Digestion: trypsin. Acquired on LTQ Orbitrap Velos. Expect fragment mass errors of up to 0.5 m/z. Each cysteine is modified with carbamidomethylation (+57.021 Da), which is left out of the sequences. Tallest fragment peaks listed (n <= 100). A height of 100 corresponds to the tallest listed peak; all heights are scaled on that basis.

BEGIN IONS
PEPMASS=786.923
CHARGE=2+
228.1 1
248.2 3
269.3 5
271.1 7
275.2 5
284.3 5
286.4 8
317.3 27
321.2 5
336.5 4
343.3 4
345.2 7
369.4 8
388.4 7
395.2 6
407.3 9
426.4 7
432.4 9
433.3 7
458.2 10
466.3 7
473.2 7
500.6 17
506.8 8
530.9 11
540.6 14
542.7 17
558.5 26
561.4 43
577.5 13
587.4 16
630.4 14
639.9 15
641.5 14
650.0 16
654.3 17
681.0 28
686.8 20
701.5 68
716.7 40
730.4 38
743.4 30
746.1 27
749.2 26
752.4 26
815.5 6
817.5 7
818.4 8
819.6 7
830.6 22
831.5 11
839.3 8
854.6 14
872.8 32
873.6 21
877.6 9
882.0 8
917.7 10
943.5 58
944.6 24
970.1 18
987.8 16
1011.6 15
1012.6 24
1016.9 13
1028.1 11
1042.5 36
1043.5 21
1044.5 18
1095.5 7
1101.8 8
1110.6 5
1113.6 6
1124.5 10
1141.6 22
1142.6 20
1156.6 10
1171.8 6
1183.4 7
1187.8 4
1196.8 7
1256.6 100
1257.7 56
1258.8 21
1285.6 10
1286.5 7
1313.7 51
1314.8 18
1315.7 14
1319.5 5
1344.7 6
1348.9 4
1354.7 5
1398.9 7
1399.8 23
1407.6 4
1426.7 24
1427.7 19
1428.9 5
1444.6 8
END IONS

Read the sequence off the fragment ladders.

The precursor is at m/z 786.923, its charge is 2+, and its neutral mass is 1571.831 Da.

Reading the y ions from the C-terminus, with water plus a proton (19.018) as the start:
y? 317.3: +298.3 = a gap of unknown composition
y? 432.4: +115.1 = D
y? 630.4: +198.0 = possibly P + T, or V + V (order not shown)
y? 743.4: +113.0 = L/I
y? 872.8: +129.4 = E
y? 987.8: +115.0 = D
y? 1171.8: +184.0 = possibly A + L/I, or P + S (order not shown)
y? 1285.6: +113.8 = N
From the last y ion up to MH+: 287.2 = possibly M + R, or T + W (order not shown)

The b ladder begins at 1.007 (a proton) and is read from the N-terminus:
b? 473.2: +472.2 = a gap of unknown composition
b? 701.5: +228.3 = possibly D + L/I, or E + V, or M + P, or N + N (order not shown)
b? 830.6: +129.1 = E
b? 943.5: +112.9 = L/I
b? 1042.5: +99.0 = V
b? 1141.6: +99.1 = V
b? 1256.6: +115.0 = D
b? 1313.7: +57.1 = G
b? 1426.7: +113.0 = L/I
MH+ minus water minus the last b ion: 128.1 = K/Q

From b 473.2, y 1171.8 and the neutral mass: 71.2 = A
From b 473.2, y 987.8 and the neutral mass: 112.8 = L/I

Result: (287.2 Da)NALDELVVDGL(K/Q), incomplete where a mass is shown. L = Leu or Ile.

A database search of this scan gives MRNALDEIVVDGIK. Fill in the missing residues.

Gap 287.2 -> MR (287.142)
Total: 1571.834 Da calculated, 1571.831 Da from the precursor.

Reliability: confident, 99%
Ion assignments: 1256.6 b11, 701.5 b6, 943.5 b8, 1257.7 b11 M+1, 1313.7 b12, 1042.5 b9, 872.8 y8, 743.4 y7, 317.3 y3, 558.5 a5, 944.6 b8 M+1, 1426.7 b13, 1141.6 b10, 830.6 b7, 1043.5 b9 M+1, 1142.6 b10 M+1, 1427.7 b13 M+1, 1314.8 b12 M+1, 987.8 y9, 630.4 y6, 854.6 y8-18, 831.5 b7 M+1, 1124.5 b10-17, 1285.6 y12, 432.4 y4, 1286.5 y12 M+1, 473.2 b4, 271.1 b2-17, 1113.6 a10, 1171.8 y11